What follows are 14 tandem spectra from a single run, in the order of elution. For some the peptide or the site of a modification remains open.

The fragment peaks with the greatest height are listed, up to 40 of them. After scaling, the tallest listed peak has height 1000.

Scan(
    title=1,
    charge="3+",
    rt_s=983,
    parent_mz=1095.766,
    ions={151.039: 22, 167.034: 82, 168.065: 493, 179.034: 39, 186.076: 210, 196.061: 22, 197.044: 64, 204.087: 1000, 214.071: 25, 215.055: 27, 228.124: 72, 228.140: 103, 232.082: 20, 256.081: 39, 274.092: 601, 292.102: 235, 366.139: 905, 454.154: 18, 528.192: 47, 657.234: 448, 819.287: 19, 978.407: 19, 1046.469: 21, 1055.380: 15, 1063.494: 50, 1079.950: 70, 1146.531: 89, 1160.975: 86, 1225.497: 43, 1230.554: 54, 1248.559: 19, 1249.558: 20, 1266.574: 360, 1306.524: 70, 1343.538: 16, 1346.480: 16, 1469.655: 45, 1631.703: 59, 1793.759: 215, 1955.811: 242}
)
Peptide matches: no peptide assigned

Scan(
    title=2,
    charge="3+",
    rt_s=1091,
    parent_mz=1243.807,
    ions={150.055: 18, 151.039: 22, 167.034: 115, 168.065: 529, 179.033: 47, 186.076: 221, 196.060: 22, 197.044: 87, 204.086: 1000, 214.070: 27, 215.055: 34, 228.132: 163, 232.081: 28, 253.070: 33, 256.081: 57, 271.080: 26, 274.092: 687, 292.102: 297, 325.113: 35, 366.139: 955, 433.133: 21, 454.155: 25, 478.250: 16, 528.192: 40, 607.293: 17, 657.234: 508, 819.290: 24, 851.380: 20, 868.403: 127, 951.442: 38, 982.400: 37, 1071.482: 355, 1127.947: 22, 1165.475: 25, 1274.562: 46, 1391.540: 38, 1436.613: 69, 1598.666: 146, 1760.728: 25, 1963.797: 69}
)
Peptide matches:
1. FN(HexNAc5Hex6NeuAc3)ETTEK 90%
Calculated mass: 3728.3975 Da
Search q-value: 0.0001
Labelled peaks: 204.086 [ox HexNAc]; 366.139 [ox HexHexNAc]; 274.092 [ox NeuAc-H2O]; 168.065 [ox HexNAc-2H2O]; 657.234 [ox HexHexNAcNeuAc]; 1071.482 [Y1]; 292.102 [ox NeuAc]; 186.076 [ox HexNAc-H2O]; 1598.666 [Y4]; 868.403 [Y0]; 1436.613 [Y3]; 1274.562 [Y2]; 528.192 [ox Hex2HexNAc]; 1760.728 [Y5]; 607.293 [y5]; 478.250 [y4]

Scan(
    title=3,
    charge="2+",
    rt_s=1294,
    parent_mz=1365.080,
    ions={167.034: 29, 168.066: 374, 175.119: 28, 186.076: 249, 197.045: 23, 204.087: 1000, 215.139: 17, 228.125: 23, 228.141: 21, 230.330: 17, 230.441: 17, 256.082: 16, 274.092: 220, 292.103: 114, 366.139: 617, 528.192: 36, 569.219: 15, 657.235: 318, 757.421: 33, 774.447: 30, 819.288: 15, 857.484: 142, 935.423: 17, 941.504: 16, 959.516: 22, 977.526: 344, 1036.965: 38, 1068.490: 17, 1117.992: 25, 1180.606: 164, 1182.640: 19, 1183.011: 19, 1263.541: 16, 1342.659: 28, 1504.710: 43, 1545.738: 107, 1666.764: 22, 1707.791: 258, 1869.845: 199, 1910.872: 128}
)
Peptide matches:
1. TLLN(HexNAc5Hex4NeuAc1)ASR 90%
Calculated mass: 2728.1431 Da
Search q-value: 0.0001
Labelled peaks: 204.087 [ox HexNAc]; 366.139 [ox HexHexNAc]; 168.066 [ox HexNAc-2H2O]; 977.526 [Y1]; 657.235 [ox HexHexNAcNeuAc]; 186.076 [ox HexNAc-H2O]; 274.092 [ox NeuAc-H2O]; 1180.606 [Y2]; 292.103 [ox NeuAc]; 1504.710 [Y4]; 528.192 [ox Hex2HexNAc]; 774.447 [Y0]; 1342.659 [Y3]; 175.119 [y1]; 1666.764 [Y5]; 215.139 [b2]

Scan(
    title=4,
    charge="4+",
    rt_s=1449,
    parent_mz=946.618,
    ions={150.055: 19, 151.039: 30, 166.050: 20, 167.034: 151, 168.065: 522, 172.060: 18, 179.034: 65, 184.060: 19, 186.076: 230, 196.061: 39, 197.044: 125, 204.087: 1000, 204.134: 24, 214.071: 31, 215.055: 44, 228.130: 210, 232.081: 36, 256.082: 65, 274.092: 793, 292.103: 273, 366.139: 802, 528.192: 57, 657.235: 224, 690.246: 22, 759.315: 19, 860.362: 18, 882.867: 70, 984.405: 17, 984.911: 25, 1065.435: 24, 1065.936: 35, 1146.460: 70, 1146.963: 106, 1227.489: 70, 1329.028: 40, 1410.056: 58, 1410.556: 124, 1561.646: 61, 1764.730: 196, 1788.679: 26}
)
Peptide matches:
1. ISEENETTC(cam)YMGK with an N-glycan of about 2222 Da, composition not settled 90%
Labelled peaks: 204.087 [ox HexNAc]; 366.139 [ox HexHexNAc]; 274.092 [ox NeuAc-H2O]; 168.065 [ox HexNAc-2H2O]; 292.103 [ox NeuAc]; 186.076 [ox HexNAc-H2O]; 657.235 [ox HexHexNAcNeuAc]; 1764.730 [Y1]; 1146.963 [Y4²⁺+i]; 882.867 [Y1²⁺]; 1227.489 [b10]; 1146.460 [Y4²⁺]; 1561.646 [Y0]; 528.192 [ox Hex2HexNAc]; 1065.936 [Y3²⁺+i]; 984.911 [Y2²⁺+i]; 204.134 [y2]; 1065.435 [Y3²⁺]; 759.315 [y6]; 860.362 [y7]; 984.405 [Y2²⁺]

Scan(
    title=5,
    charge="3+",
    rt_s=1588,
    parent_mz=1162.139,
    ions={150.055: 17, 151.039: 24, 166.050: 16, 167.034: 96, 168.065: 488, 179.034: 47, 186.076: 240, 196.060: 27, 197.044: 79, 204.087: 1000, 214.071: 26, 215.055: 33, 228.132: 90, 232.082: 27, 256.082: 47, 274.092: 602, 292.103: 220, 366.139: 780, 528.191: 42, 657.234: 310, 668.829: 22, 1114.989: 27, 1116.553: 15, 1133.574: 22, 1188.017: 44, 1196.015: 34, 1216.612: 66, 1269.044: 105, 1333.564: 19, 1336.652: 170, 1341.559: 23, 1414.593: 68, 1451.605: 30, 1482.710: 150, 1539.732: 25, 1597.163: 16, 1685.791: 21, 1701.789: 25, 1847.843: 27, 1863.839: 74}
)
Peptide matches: no confident match

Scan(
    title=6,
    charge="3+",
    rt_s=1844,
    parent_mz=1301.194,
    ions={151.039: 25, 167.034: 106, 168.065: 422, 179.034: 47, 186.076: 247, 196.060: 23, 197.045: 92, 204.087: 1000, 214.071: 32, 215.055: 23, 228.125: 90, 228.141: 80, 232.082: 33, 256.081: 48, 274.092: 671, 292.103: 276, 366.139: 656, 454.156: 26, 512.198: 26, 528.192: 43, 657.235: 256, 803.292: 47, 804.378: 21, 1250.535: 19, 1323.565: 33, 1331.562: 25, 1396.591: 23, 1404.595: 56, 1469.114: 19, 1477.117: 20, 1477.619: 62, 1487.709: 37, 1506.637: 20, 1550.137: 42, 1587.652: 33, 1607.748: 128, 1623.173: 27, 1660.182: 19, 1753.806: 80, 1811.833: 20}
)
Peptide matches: unassigned

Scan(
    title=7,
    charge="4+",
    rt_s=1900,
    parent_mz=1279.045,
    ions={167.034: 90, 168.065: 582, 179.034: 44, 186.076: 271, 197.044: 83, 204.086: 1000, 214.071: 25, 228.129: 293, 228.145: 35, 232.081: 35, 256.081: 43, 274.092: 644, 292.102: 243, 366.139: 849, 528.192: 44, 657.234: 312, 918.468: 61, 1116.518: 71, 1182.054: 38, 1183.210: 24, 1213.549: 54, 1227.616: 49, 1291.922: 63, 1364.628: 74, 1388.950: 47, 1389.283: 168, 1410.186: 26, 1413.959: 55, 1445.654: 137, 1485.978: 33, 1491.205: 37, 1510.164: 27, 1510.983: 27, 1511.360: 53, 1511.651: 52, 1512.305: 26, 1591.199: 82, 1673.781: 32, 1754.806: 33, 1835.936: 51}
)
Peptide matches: no confident match

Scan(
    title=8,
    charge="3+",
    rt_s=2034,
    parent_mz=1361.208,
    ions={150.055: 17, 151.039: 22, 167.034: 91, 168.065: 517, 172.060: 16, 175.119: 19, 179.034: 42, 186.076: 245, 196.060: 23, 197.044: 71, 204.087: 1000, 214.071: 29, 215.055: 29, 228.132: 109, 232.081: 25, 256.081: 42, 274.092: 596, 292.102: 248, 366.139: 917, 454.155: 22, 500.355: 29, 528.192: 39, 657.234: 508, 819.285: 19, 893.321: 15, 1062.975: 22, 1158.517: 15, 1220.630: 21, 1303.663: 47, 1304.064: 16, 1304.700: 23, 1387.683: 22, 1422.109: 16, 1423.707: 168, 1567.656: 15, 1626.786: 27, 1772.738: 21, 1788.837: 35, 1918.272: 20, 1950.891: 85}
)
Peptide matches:
1. N(HexNAc5Hex6NeuAc3)FTENDLLVR 90%
Calculated mass: 4080.6198 Da
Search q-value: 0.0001
Labelled peaks: 204.087 [ox HexNAc]; 366.139 [ox HexHexNAc]; 274.092 [ox NeuAc-H2O]; 168.065 [ox HexNAc-2H2O]; 657.234 [ox HexHexNAcNeuAc]; 292.102 [ox NeuAc]; 186.076 [ox HexNAc-H2O]; 1423.707 [Y1]; 1950.891 [Y4]; 528.192 [ox Hex2HexNAc]; 1788.837 [Y3]; 500.355 [y4]; 1626.786 [Y2]; 1220.630 [Y0]; 175.119 [y1]

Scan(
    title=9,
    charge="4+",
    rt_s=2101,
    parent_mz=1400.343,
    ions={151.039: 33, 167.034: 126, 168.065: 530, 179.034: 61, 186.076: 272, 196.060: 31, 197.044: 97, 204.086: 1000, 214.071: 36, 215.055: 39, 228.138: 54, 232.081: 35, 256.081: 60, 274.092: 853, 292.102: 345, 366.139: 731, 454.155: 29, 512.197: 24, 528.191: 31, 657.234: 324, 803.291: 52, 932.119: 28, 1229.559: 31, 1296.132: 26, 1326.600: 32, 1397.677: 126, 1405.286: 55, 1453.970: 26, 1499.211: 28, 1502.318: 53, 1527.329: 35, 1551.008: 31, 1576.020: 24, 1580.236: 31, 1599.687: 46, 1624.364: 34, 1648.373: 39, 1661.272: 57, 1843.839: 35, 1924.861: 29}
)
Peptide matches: no reliable match

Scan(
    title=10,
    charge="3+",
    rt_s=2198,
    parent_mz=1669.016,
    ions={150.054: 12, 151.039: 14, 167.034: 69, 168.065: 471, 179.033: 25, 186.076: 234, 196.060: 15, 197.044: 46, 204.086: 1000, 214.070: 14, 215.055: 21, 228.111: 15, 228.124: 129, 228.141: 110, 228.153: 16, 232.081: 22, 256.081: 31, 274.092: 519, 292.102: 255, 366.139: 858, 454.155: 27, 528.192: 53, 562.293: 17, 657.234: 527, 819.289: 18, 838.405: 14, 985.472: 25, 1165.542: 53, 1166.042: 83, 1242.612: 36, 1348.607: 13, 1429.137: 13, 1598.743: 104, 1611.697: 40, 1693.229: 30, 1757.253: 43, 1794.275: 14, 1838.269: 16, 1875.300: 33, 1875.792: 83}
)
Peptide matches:
1. ENLTAPGSDSAVFFEQGTTR carrying about 2878 Da of N-glycan of unsettled composition 90%
Labelled peaks: 204.086 [ox HexNAc]; 366.139 [ox HexHexNAc]; 657.234 [ox HexHexNAcNeuAc]; 274.092 [ox NeuAc-H2O]; 168.065 [ox HexNAc-2H2O]; 292.102 [ox NeuAc]; 186.076 [ox HexNAc-H2O]; 1598.743 [y15]; 1166.042 [Y1²⁺+i]; 528.192 [ox Hex2HexNAc]; 1165.542 [Y1²⁺]; 1242.612 [y11]; 985.472 [y8]; 562.293 [y5]; 838.405 [y7]; 1429.137 [Y4²⁺]

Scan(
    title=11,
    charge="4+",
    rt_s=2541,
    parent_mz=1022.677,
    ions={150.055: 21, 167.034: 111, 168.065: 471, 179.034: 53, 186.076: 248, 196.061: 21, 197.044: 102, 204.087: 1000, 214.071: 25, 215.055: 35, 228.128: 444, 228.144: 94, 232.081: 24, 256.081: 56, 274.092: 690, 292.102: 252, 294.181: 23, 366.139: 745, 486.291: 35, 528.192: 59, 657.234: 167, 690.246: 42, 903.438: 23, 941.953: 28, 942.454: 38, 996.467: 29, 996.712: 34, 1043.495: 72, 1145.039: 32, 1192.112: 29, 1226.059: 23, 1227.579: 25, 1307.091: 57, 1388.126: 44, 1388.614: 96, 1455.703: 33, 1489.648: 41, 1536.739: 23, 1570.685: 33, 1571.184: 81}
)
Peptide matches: unassigned

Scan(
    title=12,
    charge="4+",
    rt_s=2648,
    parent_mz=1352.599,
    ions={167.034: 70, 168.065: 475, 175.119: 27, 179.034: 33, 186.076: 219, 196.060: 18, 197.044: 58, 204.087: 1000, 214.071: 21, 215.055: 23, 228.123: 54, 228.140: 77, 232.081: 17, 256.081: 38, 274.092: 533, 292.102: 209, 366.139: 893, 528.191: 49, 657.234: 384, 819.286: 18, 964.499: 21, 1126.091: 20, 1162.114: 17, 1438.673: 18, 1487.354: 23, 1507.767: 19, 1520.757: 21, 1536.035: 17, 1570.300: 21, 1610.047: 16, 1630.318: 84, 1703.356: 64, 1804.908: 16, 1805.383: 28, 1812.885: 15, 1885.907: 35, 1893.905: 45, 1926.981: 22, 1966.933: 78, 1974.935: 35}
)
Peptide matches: no peptide assigned

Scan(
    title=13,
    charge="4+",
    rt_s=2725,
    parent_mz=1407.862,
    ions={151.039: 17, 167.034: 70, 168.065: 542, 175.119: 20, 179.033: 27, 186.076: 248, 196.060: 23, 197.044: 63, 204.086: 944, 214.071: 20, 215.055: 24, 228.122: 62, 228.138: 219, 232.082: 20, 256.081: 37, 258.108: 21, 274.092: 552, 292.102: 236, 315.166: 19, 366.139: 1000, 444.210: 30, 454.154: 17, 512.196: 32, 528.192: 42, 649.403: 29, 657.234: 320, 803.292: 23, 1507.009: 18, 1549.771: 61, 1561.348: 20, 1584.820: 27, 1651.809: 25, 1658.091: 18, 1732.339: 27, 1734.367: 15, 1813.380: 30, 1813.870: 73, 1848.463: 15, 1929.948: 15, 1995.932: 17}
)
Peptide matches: no peptide assigned

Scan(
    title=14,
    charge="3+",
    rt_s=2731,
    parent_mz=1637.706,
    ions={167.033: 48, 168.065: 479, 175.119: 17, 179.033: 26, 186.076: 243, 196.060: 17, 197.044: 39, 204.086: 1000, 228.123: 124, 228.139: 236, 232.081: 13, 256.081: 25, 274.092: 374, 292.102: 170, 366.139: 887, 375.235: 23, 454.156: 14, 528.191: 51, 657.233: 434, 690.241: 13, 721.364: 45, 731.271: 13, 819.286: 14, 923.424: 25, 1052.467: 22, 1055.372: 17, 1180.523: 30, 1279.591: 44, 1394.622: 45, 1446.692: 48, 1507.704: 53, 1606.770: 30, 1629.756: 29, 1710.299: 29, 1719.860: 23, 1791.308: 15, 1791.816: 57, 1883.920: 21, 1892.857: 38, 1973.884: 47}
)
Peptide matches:
1. VENTTVYYLVLDVQESDC(cam)SVLSR with an N-glycan of about 2222 Da, composition not settled 90%
Labelled peaks: 204.086 [ox HexNAc]; 366.139 [ox HexHexNAc]; 168.065 [ox HexNAc-2H2O]; 657.233 [ox HexHexNAcNeuAc]; 274.092 [ox NeuAc-H2O]; 186.076 [ox HexNAc-H2O]; 292.102 [ox NeuAc]; 1791.816 [Y5²⁺+i]; 1507.704 [y13]; 528.191 [ox Hex2HexNAc]; 1446.692 [Y1²⁺]; 1394.622 [y12]; 721.364 [y6]; 1279.591 [y11]; 1180.523 [y10]; 1606.770 [y14]; 1710.299 [Y4²⁺]; 923.424 [y8]; 375.235 [y3]; 1719.860 [y15]; 1052.467 [y9]; 175.119 [y1]; 1791.308 [Y5²⁺]

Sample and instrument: Experimental condition: material: serum. Enzyme: trypsin. Precursors were fragmented using HCD.